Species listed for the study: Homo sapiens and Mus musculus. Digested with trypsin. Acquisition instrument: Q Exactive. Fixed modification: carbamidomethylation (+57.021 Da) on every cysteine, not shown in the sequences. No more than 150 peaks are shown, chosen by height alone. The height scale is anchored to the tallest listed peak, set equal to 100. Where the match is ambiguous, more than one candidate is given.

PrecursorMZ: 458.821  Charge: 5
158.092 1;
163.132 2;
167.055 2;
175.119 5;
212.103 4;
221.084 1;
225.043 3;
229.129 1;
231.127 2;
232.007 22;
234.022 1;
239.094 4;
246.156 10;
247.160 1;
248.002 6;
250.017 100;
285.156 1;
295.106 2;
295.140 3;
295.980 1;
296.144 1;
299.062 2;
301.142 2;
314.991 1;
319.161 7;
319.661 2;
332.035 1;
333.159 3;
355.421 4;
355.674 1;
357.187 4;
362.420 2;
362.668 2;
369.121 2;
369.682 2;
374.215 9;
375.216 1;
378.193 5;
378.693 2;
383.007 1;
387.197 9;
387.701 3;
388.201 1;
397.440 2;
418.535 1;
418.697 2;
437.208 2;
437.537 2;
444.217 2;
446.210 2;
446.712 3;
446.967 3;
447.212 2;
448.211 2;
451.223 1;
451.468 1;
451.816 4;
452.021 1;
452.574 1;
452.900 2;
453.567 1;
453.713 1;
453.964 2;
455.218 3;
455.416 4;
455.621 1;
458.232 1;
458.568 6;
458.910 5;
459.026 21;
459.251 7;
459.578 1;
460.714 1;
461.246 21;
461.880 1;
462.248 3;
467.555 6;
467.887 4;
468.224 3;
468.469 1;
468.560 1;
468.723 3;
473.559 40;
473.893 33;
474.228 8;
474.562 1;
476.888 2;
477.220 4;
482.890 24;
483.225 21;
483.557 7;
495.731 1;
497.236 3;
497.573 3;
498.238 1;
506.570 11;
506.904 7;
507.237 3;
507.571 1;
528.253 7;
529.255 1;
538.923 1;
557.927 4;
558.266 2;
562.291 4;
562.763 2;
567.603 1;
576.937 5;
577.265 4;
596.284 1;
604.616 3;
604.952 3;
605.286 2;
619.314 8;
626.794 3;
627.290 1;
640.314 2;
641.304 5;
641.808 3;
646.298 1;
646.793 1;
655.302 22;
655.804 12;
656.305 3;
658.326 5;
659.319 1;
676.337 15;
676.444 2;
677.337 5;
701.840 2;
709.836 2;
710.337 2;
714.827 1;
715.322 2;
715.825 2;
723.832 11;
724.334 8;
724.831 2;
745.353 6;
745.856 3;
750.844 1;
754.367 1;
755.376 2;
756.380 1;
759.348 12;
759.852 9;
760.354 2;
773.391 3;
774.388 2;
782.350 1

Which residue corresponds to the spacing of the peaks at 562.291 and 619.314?
The spacing of 57.023 matches glycine (G), whose residue mass is 57.021.

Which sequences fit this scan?
  AQRGDHSSREQGHAPGGTSQAR (99%)

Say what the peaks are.
175.119 y1, 246.156 y2, 374.215 y3, 461.246 y4, 231.127 y4++, 562.291 y5, 619.314 y6, 676.337 y7, 773.391 y8, 387.197 y8++, 528.253 b5, 333.159 b6++, 562.763 b10++, 626.794 b11++, 655.302 b12++, 437.208 b12+++, 723.832 b13++, 482.890 b13+++, 759.348 b14++, 506.570 b14+++, 538.923 b15+++, 557.927 b16+++, 576.937 b17+++, 158.092 y1-NH3, 229.129 y2-NH3, 357.187 y3-NH3, 444.217 y4-NH3, 658.326 y7-H2O, 755.376 y8-H2O, 378.193 y8-H2O++, 646.298 b12-H2O++, 714.827 b13-H2O++, 715.322 b13-NH3++, 750.844 b14-NH3++, 455.218 precursor-H2O^5, 455.416 precursor-NH3^5, 212.103 int PGG, 247.160 y2 isotope, 375.216 y3 isotope, 378.693 y8-H2O++ isotope, 387.701 y8++ isotope, 388.201 y8++ 2nd isotope, 455.621 precursor-NH3^5 isotope, 462.248 y4 isotope, 483.225 b13+++ isotope, 483.557 b13+++ 2nd isotope, 506.904 b14+++ isotope, 507.237 b14+++ 2nd isotope, 507.571 b14+++ 3rd isotope, 529.255 b5 isotope, 558.266 b16+++ isotope, 655.804 b12++ isotope, 656.305 b12++ 2nd isotope, 677.337 y7 isotope, 715.825 b13-NH3++ isotope, 724.334 b13++ isotope, 724.831 b13++ 2nd isotope, 756.380 y8-H2O isotope, 759.852 b14++ isotope, 760.354 b14++ 2nd isotope, 774.388 y8 isotope